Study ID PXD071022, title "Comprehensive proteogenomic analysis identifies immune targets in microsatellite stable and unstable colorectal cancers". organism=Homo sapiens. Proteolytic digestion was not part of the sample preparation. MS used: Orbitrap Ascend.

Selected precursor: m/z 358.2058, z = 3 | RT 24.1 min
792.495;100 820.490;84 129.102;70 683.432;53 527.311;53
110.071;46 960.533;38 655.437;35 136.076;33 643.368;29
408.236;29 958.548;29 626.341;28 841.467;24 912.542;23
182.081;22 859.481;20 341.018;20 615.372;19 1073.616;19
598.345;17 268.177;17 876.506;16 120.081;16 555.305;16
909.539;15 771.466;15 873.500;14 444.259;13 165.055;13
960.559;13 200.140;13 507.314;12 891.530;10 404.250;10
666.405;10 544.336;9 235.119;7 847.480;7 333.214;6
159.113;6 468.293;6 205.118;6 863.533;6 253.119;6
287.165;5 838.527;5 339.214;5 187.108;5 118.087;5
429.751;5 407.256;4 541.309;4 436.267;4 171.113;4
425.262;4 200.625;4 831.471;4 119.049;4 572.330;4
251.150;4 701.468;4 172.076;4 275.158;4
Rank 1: RSRLVAHAY
Conf.: confident, 99%
Monoisotopic mass: 1071.5938 Da | Precursor mass error: +1.7 ppm | Source protein: ATP-binding cassette sub-family D member 1 (ABCD1, P33897) | Position in protein: 163-171 | Species: Homo sapiens | Neutral mass: 1071.596 Da | Residues the ladder does not order: R1-R3, L4-A6
Annotated peaks:
immonium H	110.07
immonium Y	136.08
y1	182.08
b3++	200.63
y2	253.12
b6-H2O++	333.21
a6	655.44
b6-NH3	666.41
b6	683.43
a7	792.50
b7	820.49
a8	863.53
b8	891.53